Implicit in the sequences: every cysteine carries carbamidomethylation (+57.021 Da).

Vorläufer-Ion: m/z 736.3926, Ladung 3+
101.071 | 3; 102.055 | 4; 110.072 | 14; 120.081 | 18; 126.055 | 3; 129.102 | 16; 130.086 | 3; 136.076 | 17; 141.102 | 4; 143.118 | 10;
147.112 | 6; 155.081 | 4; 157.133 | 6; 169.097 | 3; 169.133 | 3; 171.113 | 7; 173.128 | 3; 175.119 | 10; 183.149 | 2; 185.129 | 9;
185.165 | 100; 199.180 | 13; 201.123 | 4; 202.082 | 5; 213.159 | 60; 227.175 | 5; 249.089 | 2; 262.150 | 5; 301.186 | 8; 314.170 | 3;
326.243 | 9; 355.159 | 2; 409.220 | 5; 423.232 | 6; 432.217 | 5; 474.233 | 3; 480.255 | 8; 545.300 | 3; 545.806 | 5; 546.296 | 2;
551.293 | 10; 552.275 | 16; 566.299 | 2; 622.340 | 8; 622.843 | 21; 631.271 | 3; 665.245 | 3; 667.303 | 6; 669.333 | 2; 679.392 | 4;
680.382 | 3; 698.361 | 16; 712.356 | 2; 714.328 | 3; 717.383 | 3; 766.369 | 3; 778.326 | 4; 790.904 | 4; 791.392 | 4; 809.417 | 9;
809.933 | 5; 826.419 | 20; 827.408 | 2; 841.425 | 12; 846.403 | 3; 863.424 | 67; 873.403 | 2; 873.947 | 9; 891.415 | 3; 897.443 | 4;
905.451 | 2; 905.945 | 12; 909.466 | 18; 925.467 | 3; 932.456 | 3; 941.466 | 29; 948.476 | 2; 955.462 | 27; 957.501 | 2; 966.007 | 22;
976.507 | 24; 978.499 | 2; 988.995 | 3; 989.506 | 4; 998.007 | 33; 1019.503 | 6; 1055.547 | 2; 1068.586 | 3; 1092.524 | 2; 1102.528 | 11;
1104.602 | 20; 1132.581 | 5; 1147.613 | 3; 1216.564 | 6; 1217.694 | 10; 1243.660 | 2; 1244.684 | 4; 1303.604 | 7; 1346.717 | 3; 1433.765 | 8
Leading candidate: VIIAETM[Oxidation]SEIKLPVDEFTR
Est. probability: 99%
Formula: C98H163N23O32S | Precursor mass error: +0.2 ppm | Matched intensity: 61% | Bonds covered: 16 of 18 | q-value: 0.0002 | Protein match: Sulfhydryl oxidase (AaeL_AAEL012054, Q16N96) | Protein positions: 251-269 | Neutral mass: 2206.156 Da
Explained peaks:
175.119 → y1
423.232 → y3
552.275 → y4
667.303 → y5
766.369 → y6
863.424 → y7
432.217 → y7^2+
976.507 → y8
1104.602 → y9
1217.694 → y10
1346.717 → y11
1433.765 → y12
717.383 → y12^2+
790.904 → y13^2+
841.425 → y14^2+
905.945 → y15^2+
941.466 → y16^2+
998.007 → y17^2+
213.159 → b2
326.243 → b3
846.403 → y7-NH3
873.947 → y15-CH4SO^2+
909.466 → y16-CH4SO^2+
932.456 → y16-H2O^2+
966.007 → y17-CH4SO^2+
988.995 → y17-H2O^2+
957.501 → b17-H2O^2+
185.165 → a2
157.133 → IA-CO internal
185.129 → IA internal
199.180 → II-CO internal
227.175 → II internal
249.089 → TM[Oxidation] internal
314.170 → IAE internal
102.055 → E immonium
120.081 → F immonium
989.506 → y17-H2O^2+ iso1

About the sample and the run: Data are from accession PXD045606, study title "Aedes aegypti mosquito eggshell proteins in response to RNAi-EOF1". The sample originates from Aedes aegypti aegypti. Sample conditions: material: eggshell from mature ovarian follicles; extract: 6 M guanidine hydrochloride extraction, gel band; time: 4 days after blood meal. The protein sample was treated with trypsin for digestion. The measurements were made on Q Exactive Plus.